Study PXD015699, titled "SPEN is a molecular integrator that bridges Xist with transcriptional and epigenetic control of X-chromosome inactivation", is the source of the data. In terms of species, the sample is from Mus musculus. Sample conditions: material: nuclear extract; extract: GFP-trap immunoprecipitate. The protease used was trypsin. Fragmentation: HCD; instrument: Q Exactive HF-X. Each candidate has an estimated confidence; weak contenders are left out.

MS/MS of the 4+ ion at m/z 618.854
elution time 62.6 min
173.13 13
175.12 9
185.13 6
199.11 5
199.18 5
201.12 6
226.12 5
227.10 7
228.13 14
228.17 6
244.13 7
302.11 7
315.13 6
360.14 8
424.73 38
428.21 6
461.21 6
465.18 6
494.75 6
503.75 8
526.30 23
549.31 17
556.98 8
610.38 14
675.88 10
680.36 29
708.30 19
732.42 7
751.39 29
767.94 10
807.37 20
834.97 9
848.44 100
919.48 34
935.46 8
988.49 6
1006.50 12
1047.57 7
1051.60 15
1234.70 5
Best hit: INEAIVAVQAIIADPKTDHRLGK
Probability: 90%
Close rivals: none
Modifications: none
Matched intensity: 18%
Bonds covered: 7 of 22
Protein match: RNA transcription, translation and transport factor protein (RTRAF, Q9CQE8)
Organism: Mus musculus
Observed mass: 2471.387 Da
Order taken from the database: I1-N2, E3-A4, I5-Q9, I12-D14, P15-D18, H19-K23
Ion assignments: b2 = 228.13, b4 = 428.21, y9^2 = 526.30, y5 = 610.38, y12^2 = 675.88, y13^2 = 732.42, y14^2 = 767.94, y9 = 1051.60
Probably mixed in: KDWYDVKAPAMFNIR [z=3] - y1 = 175.12, b2 = 244.13, y4 = 549.31, y5 = 680.36, b5 = 708.30, y6 = 751.39, b6 = 807.37, y7 = 848.44, y8 = 919.48, b7 = 935.46, b8 = 1006.50, y9 = 1047.57